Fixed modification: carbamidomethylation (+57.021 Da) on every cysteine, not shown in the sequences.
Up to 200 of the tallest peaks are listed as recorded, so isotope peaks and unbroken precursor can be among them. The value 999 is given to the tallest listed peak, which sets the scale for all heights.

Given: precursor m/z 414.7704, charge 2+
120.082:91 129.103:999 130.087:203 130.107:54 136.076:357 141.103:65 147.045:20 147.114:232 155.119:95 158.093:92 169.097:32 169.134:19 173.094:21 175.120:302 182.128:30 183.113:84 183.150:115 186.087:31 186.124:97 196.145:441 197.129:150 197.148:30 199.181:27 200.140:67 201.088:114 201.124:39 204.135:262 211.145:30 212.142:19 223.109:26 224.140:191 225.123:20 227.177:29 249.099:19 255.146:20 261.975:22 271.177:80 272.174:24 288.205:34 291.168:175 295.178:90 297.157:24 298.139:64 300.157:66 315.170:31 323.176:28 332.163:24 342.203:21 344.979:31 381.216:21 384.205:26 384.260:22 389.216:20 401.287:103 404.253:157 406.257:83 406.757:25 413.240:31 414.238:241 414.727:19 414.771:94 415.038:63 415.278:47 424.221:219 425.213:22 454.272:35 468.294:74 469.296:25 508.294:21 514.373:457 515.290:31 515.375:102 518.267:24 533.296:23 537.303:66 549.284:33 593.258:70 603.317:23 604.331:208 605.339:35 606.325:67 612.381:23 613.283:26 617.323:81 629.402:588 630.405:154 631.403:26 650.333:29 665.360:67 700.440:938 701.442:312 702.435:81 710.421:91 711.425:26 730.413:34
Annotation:
- 175.120: y1 +R
- 288.205: y2 +L
- 401.287: y3 +I
- 514.373: y4 +I
- 629.402: y5 +D
- 700.440: y6 +A
- 200.140: b2 +KA
- 315.170: b3 +D
- 158.093: y1-NH3
- 271.177: y2-NH3
- 384.260: y3-NH3
- 612.381: y5-NH3
- 182.128: b2-H2O
- 183.113: b2-NH3
- 297.157: b3-H2O
- 298.139: b3-NH3
- 406.257: prec-NH3²⁺
- 414.771: prec²⁺
- 300.157: int ADI
- 342.203: int DII
- 413.240: int ADII
- 406.757: prec-NH3²⁺+i
- 515.375: y4+i
- 630.405: y5+i
- 631.403: y5+2i
- 701.442: y6+i
Assignment: KADIILR
Reliability: secure
Other possibilities: n/a
Modifications: none | Formula: C37H69N11O10 | Monoisotopic mass: 827.5229 Da | Mass error: +4.0 ppm | Share of listed intensity explained: 38% | Cleavages seen: 6 of 6 | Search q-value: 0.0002 | Order not fixed by the main ion series: none

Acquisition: Sample: Arabidopsis thaliana. Sample details: strain: Col-0; genotype: wild type; material: seedlings (cotyledons); treatment: lincomycin; time: 6 days after sowing; extract: soluble protein fraction. Proteolysis: trypsin. The spectra were recorded on Q Exactive.